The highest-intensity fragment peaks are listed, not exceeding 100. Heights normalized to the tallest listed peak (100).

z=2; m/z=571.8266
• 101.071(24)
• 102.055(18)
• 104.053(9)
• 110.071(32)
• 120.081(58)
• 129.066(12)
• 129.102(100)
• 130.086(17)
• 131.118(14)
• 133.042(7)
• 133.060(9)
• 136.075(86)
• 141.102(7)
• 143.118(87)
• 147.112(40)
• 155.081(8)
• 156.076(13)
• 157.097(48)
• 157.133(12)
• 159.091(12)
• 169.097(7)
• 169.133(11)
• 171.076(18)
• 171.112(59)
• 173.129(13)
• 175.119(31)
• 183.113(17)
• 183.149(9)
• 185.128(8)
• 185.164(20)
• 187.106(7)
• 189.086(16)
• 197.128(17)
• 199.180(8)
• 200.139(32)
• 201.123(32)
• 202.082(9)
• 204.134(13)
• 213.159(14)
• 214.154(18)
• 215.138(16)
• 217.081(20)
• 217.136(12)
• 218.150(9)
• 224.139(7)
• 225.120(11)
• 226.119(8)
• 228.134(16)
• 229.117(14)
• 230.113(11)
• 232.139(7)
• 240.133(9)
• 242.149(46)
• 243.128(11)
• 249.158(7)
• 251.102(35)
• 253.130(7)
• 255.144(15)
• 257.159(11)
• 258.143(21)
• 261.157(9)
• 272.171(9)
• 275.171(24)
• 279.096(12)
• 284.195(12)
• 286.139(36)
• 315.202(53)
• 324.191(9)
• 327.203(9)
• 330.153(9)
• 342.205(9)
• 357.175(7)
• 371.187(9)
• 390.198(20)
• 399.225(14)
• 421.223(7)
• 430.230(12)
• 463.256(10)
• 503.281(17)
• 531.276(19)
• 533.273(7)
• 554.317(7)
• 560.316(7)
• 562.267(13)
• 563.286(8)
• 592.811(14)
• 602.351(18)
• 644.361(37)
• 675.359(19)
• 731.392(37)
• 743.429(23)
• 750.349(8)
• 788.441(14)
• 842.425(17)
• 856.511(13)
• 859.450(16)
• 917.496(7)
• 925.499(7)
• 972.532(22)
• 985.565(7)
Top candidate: AVLQEVLDQK
Estimated probability: 99%
Also possible: -
Mods: none; Precursor error: +3.8 ppm; Bond coverage: 8 of 9; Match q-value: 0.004; Observed mass: 1141.639 Da; Order taken from the database: A1-V2
Peak assignments:
  101.071 immonium Q
  102.055 immonium E
  129.102 y(1)-18
  130.086 y(1)-17
  143.118 a(2)
  147.112 y(1)
  171.112 b(2)
  257.159 y(2)-18
  258.143 y(2)-17
  275.171 y(2)
  284.195 b(3)
  357.175 int QEV
  390.198 y(3)
  421.223 y(7)-18^2
  430.230 y(7)^2
  503.281 y(4)
  602.351 y(5)
  731.392 y(6)
  842.425 y(7)-17
  859.450 y(7)
  972.532 y(8)

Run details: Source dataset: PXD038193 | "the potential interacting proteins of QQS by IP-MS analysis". Species: Arabidopsis thaliana. Recorded for this sample: material: anthers; time: flower stage 12-15; genotype: wild type; extract: anti-FLAG immunoprecipitation. Protease for the digest: trypsin. Data were collected with HCD fragmentation on LTQ.